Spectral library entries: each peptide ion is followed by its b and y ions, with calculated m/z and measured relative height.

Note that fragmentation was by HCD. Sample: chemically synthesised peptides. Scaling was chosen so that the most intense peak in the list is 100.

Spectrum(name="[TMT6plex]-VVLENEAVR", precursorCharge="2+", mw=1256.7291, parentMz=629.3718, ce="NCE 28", peak_list=[(175.119, 100, "y1"), (274.187, 5, "y2"), (329.239, 96, "b1"), (345.224, 57, "y3"), (428.307, 43, "b2"), (474.267, 3, "y4"), (541.391, 22, "b3"), (588.310, 36, "y5"), (670.434, 35, "b4"), (717.353, 13, "y6"), (784.477, 12, "b5"), (830.437, 14, "y7"), (913.519, 18, "b6"), (929.505, 18, "y8"), (984.556, 14, "b7"), (1083.625, 7, "b8")])

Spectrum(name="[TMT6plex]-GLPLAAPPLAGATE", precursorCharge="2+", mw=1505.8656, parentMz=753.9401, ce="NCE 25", peak_list=[(148.060, 2, "y1"), (249.108, 18, "y2"), (320.145, 2, "y3"), (377.167, 2, "y4"), (400.276, 7, "b2"), (448.204, 5, "y5"), (610.413, 4, "b4"), (658.341, 2, "y7"), (681.450, 15, "b5"), (752.487, 100, "b6"), (755.393, 44, "y8"), (826.430, 3, "y9"), (849.540, 2, "b7"), (1059.676, 6, "b9"), (1130.714, 6, "b10"), (1187.735, 3, "b11"), (1258.772, 5, "b12")])

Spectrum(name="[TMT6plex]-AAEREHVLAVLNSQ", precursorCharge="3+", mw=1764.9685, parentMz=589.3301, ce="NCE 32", peak_list=[(147.076, 19, "y1"), (234.108, 26, "y2"), (301.207, 6, "b1"), (348.151, 2, "y3"), (372.244, 4, "b2"), (462.248, 5, "b6++"), (511.783, 9, "b7++"), (568.325, 27, "b8++"), (603.843, 83, "b9++"), (653.377, 100, "b10++"), (709.919, 43, "b11++"), (766.941, 48, "b12++"), (810.457, 5, "b13++"), (1022.558, 8, "b7")])

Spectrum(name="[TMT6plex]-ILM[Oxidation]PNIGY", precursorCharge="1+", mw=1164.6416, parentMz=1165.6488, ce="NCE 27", peak_list=[(343.254, 18, "b1"), (456.338, 32, "b2"), (563.282, 27, "y5"), (603.374, 100, "b3"), (700.427, 2, "b4"), (710.318, 7, "y6"), (814.469, 17, "b5"), (823.402, 4, "y7"), (927.553, 54, "b6"), (984.575, 17, "b7")])

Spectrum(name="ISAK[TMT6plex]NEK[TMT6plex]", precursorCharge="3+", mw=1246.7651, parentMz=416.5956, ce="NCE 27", peak_list=[(201.123, 18, "b2"), (315.213, 11, "b4++"), (376.276, 62, "y1"), (488.813, 44, "y4++"), (505.318, 16, "y2"), (524.332, 79, "y5++"), (567.848, 100, "y6++"), (619.361, 33, "y3")])

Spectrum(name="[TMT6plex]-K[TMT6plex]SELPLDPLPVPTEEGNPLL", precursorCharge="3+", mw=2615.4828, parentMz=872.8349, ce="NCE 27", peak_list=[(132.102, 2, "y1"), (245.186, 2, "y2"), (342.239, 36, "y3"), (456.282, 2, "y4"), (458.797, 3, "b4++"), (563.865, 5, "b6++"), (621.379, 43, "b7++"), (669.905, 6, "b8++"), (726.447, 42, "b9++"), (774.974, 15, "b10++"), (824.508, 100, "b11++"), (916.587, 4, "b4"), (923.558, 4, "b13++"), (969.489, 17, "y9"), (988.079, 5, "b14++"), (1052.601, 6, "b15++"), (1081.111, 2, "b16++"), (1126.724, 2, "b6"), (1138.133, 39, "b17++"), (1165.610, 3, "y11"), (1241.751, 17, "b7"), (1451.887, 5, "b9")])

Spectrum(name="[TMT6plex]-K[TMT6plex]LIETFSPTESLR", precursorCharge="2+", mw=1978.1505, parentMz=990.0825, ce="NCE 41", peak_list=[(175.119, 75, "y1"), (288.203, 14, "y2"), (375.235, 50, "y3"), (504.278, 9, "y4"), (587.428, 100, "b1"), (595.881, 21, "b6++"), (605.325, 3, "y5"), (639.397, 36, "b7++"), (687.924, 5, "b8++"), (700.512, 48, "b2"), (702.378, 30, "y6"), (738.447, 7, "b9++"), (789.410, 17, "y7"), (802.969, 8, "b10++"), (813.596, 31, "b3"), (846.485, 3, "b11++"), (936.479, 15, "y8"), (942.639, 43, "b4"), (1037.526, 43, "y9"), (1043.687, 26, "b5"), (1166.569, 24, "y10"), (1190.755, 19, "b6"), (1277.787, 24, "b7"), (1279.653, 23, "y11"), (1392.737, 29, "y12"), (1604.930, 3, "b10")])

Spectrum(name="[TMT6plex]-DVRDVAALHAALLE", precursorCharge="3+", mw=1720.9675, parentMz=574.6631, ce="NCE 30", peak_list=[(148.060, 17, "y1"), (261.145, 43, "y2"), (345.197, 61, "b1"), (358.200, 9, "b4++"), (374.229, 4, "y3"), (478.772, 17, "b7++"), (516.303, 9, "y5"), (535.314, 100, "b8++"), (603.843, 61, "b9++"), (639.362, 48, "b10++"), (639.862, 52, "y12++"), (674.880, 100, "b11++"), (689.396, 9, "y13++"), (731.422, 35, "b12++"), (1069.620, 9, "b8")])

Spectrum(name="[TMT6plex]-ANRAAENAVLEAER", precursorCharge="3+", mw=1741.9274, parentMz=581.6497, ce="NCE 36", peak_list=[(175.119, 100, "y1"), (286.179, 19, "b3++"), (301.207, 8, "b1"), (304.162, 4, "y2"), (375.199, 62, "y3"), (415.250, 7, "b2"), (421.738, 30, "b6++"), (478.759, 29, "b7++"), (504.241, 32, "y4"), (514.278, 75, "b8++"), (563.812, 90, "b9++"), (617.325, 70, "y5"), (620.354, 53, "b10++"), (642.388, 4, "b4"), (684.875, 63, "b11++"), (716.394, 45, "y6"), (720.394, 18, "b12++"), (784.915, 22, "b13++"), (787.431, 21, "y7"), (901.474, 19, "y8"), (1027.548, 6, "b8"), (1172.591, 6, "y11")])

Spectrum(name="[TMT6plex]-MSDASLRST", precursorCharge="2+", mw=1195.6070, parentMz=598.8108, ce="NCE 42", peak_list=[(104.052, 2, "imm. M"), (120.066, 11, "y1"), (207.098, 9, "y2"), (361.211, 22, "b1"), (363.199, 5, "y3"), (448.243, 12, "b2"), (476.283, 4, "y4"), (495.766, 14, "b7++"), (539.282, 4, "b8++"), (563.270, 100, "b3"), (634.352, 83, "y6"), (721.339, 94, "b5"), (749.379, 6, "y7"), (834.423, 17, "b6"), (836.411, 21, "y8")])